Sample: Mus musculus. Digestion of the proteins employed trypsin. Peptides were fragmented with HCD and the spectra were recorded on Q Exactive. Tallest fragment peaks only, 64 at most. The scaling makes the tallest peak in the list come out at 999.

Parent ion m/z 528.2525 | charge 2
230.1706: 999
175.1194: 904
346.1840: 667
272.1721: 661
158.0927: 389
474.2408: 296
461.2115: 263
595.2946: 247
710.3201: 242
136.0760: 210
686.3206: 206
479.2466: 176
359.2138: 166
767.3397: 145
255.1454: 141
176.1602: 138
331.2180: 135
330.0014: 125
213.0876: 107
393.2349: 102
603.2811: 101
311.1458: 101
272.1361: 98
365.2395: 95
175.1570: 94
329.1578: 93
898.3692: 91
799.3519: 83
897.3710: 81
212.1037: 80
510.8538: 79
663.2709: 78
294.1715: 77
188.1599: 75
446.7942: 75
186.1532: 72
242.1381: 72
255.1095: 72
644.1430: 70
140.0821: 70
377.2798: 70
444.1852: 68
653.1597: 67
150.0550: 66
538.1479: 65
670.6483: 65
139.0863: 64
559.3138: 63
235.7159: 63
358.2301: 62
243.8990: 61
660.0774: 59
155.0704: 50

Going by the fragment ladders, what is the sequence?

For the precursor at m/z 528.2525 in charge state 2+, the neutral mass is 1054.490 Da.

Reading from the C-terminal end, the y series starts at water plus a proton (19.018):
y1 175.1194: +156.1016 = R
y3 346.1840: +171.0646 = a gap that fits G + N (order open)
y4 461.2115: +115.0275 = D
y6 663.2709: +202.0594 = a gap that fits A + M, or D + S (order open)
Intact peptide (MH+) less the final y ion: 392.23 = Y with the terminal +229.16

Beginning at a proton (1.007), read the b ions from the N-terminus:
b1 393.2349: +392.2276 = Y with the terminal +229.16
b3 595.2946: +202.0597 = a gap that fits A + M, or D + S (order open)
b4 710.3201: +115.0255 = D
b5 767.3397: +57.0196 = G
Final b -> MH+ less water: 270.15 = a gap that fits N + R (order open)

b 767.3397 plus y 175.1194 differs from the neutral mass plus two protons by 114.05 = N

Partial sequence: (+229.16)-Y[202.0597 Da]DGNR.

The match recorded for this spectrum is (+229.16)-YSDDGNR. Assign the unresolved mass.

- SD: calculated 202.059, observed 202.0597
The peptide's calculated mass is 1054.488 Da.

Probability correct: 95%
Matched peaks:
- 175.1194: y1
- 346.1840: y3
- 461.2115: y4
- 663.2709: y6
- 393.2349: b1
- 595.2946: b3
- 710.3201: b4
- 767.3397: b5
- 158.0927: y1-NH3
- 272.1361: y2-NH3
- 329.1578: y3-NH3
- 444.1852: y4-NH3
- 365.2395: a1
- 136.0760: Y immonium
- 230.1706: cleaved tag